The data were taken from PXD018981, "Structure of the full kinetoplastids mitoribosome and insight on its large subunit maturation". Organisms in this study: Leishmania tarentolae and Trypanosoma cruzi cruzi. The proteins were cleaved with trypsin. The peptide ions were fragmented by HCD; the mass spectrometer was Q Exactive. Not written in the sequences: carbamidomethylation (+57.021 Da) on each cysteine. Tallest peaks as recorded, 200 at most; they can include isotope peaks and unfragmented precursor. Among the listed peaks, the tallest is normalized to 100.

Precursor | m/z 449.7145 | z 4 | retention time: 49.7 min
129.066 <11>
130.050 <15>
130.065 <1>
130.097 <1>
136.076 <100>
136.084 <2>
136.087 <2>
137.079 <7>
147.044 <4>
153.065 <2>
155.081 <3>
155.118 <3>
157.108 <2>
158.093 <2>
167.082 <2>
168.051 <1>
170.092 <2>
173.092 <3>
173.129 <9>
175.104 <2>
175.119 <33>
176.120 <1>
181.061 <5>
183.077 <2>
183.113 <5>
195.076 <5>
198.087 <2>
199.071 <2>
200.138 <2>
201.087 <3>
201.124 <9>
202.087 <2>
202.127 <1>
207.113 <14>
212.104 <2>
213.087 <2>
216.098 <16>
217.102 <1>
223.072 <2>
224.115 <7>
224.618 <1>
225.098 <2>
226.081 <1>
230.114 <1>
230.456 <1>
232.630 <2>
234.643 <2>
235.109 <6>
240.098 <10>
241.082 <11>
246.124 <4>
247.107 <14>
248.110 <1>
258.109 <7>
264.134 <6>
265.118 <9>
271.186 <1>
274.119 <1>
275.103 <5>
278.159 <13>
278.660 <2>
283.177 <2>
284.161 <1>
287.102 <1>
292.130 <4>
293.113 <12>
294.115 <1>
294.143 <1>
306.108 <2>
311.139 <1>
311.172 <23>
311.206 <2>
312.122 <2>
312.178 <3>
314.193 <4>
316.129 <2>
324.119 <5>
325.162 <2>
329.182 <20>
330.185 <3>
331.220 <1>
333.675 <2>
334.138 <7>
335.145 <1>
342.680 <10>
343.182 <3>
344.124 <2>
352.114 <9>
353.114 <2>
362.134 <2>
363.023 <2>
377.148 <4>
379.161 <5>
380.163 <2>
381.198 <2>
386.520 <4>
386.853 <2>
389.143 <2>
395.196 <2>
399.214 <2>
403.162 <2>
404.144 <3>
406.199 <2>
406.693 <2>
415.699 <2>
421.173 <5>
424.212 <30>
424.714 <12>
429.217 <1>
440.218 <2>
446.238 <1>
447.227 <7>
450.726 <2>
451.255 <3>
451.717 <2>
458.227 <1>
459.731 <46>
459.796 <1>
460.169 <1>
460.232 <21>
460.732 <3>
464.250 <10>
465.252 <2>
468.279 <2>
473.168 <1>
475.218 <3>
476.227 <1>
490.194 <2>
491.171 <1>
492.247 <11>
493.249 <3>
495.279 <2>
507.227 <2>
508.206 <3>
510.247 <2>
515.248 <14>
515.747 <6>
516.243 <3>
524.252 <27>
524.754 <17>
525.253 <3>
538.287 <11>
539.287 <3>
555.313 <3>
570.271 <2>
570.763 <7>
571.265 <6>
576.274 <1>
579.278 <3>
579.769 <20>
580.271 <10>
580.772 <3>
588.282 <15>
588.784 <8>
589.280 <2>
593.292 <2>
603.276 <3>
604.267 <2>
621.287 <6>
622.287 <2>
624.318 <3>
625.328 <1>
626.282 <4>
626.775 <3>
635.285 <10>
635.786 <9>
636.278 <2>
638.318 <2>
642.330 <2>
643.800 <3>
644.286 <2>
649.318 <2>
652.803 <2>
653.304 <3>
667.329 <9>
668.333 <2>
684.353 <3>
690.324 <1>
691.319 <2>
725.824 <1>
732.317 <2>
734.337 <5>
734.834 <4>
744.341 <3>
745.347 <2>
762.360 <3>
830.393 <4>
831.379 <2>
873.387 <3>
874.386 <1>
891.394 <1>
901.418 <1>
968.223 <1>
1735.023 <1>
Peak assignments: 136.076 is Imm-Y, 137.079 is Imm-Y iso1, 157.108 is y1-H2O, 158.093 is y1-NH3, 173.092 is internal-EA-CO, 173.129 is a2, 175.119 is y1, 176.120 is y1 iso1, 183.077 is internal-EA-H2O, 183.113 is b2-H2O, 198.087 is internal-SQ-H2O, 201.087 is internal-EA, 201.124 is b2, 202.127 is b2 iso1, 207.113 is internal-AY-CO, 216.098 is internal-SQ, 217.102 is internal-SQ iso1, 225.098 is internal-SH, 230.114 is internal-EQ-CO, 234.643 is y3++, 235.109 is internal-AY, 240.098 is internal-EQ-H2O, 258.109 is internal-EQ, 264.134 is internal-QY-CO, 265.118 is internal-YE-CO, 275.103 is internal-YE-H2O, 278.159 is y4++, 278.660 is y4++ iso1, 292.130 is internal-QY, 293.113 is internal-YE, 294.115 is internal-YE iso1, 311.172 is b3-H2O, 312.178 is b3-H2O iso1, 314.193 is y2-NH3, 329.182 is b3, 330.185 is b3 iso1, 331.220 is y2, 333.675 is y5-H2O++, 342.680 is y5++, 343.182 is y5++ iso1, 379.161 is internal-SQY, 380.163 is internal-SQY iso1, 381.198 is internal-SHR, 403.162 is internal-QYE-H2O, 415.699 is y6-NH3++, 421.173 is internal-QYE, 424.212 is y6++, 424.714 is y6++ iso1, 459.731 is y7++, 460.232 is y7++ iso1, 460.732 is y7++ iso2, 464.250 is a4, 465.252 is a4 iso1, 468.279 is y3, 475.218 is b4-NH3, 492.247 is b4, 493.249 is b4 iso1, 508.206 is internal-SQYE, 515.248 is y8-H2O++, 515.747 is y8-H2O++ iso1, 524.252 is y8++, 524.754 is y8++ iso1, 525.253 is y8++ iso2, 538.287 is y4-NH3, 539.287 is y4-NH3 iso1, 555.313 is y4, 579.278 is y9-H2O++, 579.769 is y9-NH3++, 580.271 is y9-NH3++ iso1, 580.772 is y9-NH3++ iso2, 588.282 is y9++, 588.784 is y9++ iso1, 593.292 is a5, 603.276 is b5-H2O, 604.267 is b5-NH3, 621.287 is b5, 622.287 is b5 iso1, 643.800 is y10-H2O++, 644.286 is y10-NH3++, 652.803 is y10++, 653.304 is y10++ iso1, 667.329 is y5-NH3, 668.333 is y5-NH3 iso1, 684.353 is y5, 725.824 is y11-NH3++, 732.317 is b6-NH3, 734.337 is y11++, 734.834 is y11++ iso1, 830.393 is y6-NH3
Putative IDs:
1. LSQYEQEAYESHRR 0.99
Mods: none
Precursor mass error: +0.2 ppm
Share of listed intensity explained: 70%
Protein: Ubiquitin-like domain-containing protein (LtaPh_2522800, A0A640KJV3)
Taxon: Leishmania tarentolae